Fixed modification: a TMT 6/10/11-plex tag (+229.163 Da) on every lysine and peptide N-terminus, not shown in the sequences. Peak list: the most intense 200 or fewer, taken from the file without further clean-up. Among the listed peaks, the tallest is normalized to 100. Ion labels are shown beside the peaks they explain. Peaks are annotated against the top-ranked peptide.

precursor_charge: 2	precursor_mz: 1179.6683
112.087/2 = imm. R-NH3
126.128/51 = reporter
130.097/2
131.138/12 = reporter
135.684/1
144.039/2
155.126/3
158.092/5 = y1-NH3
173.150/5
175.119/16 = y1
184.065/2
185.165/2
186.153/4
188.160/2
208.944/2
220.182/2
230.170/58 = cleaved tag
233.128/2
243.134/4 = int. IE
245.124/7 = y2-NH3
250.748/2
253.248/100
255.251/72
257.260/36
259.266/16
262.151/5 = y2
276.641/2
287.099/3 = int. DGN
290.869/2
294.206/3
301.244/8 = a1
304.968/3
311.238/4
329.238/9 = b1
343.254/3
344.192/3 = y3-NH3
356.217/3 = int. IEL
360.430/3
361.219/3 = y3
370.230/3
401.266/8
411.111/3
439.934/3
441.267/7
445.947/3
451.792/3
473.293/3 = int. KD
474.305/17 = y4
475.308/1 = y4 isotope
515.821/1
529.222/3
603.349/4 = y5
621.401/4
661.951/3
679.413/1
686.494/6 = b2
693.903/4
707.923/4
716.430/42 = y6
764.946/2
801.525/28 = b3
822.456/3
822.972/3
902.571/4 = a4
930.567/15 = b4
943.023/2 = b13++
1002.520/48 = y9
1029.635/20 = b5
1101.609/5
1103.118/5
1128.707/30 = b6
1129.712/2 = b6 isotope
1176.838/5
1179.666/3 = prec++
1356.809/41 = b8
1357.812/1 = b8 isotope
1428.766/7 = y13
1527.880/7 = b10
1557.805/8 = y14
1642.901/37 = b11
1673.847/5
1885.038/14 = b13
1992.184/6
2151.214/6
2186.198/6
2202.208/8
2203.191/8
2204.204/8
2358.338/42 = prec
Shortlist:
1) VKDEVVLDGNDIELVSR	99%
Monoisotopic mass: 2357.3208 Da
Error: +0.5 ppm
Matched intensity: 59%
Bond coverage: 14 of 16
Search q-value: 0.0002
Measured neutral mass: 2357.322 Da
Order taken from the database: L7-D8, G9-N10

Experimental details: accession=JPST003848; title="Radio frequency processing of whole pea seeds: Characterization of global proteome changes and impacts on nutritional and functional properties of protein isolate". The sample material stems from Lathyrus oleraceus subsp. oleraceus. Recorded for this sample: material: seed protein isolate. Proteolysis: trypsin. Tandem mass spectra were obtained on Q Exactive.